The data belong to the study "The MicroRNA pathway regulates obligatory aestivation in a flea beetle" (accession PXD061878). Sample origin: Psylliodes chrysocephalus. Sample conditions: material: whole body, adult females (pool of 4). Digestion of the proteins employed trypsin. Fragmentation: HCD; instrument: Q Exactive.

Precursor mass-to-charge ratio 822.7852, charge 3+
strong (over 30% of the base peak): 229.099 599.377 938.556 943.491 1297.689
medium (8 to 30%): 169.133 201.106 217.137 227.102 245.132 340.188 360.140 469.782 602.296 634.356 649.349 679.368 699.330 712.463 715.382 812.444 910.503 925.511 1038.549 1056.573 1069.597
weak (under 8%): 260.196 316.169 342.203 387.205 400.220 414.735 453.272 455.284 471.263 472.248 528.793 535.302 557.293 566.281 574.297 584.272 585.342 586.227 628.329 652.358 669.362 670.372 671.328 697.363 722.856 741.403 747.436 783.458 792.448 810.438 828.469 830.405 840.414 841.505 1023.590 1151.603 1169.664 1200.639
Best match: IMAAGSAIIDLLPMMPEIPEIIK, probability 0.99
Modifications: none
Elemental formula: C112H192N24O31S3
Theoretical neutral mass: 2465.3347 Da
Mass error: -0.4 ppm
Explained intensity: 75%
Cleavages seen: 16 of 22
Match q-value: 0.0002
Protein: Uncharacterized protein (PSYICH_LOCUS10994, A0A9P0D3R4)
Residues: 293-315
Organism: Psylliodes chrysocephalus
Residues whose order the peaks leave open: I1-M2, G5-A7, P19-I21, I22-K23
Matched peaks:
260.196	y2
599.377	y5
712.463	y6
841.505	y7
938.556	y8
469.782	y8^2+
1069.597	y9
535.302	y9^2+
1200.639	y10
1297.689	y11
649.349	y11^2+
245.132	b2
316.169	b3
387.205	b4
602.296	b7
715.382	b8
828.469	b9
943.491	b10
1056.573	b11
1169.664	b12
217.137	a2
201.106	int(PM-28)
227.102	int(PE)
229.099	int(PM)
340.188	int(PEI)
342.203	int(IID)
360.140	int(PMM)
453.272	int(IPEI)
455.284	int(IIDL)
566.281	int(PEIPE)
679.368	int(PEIPEI)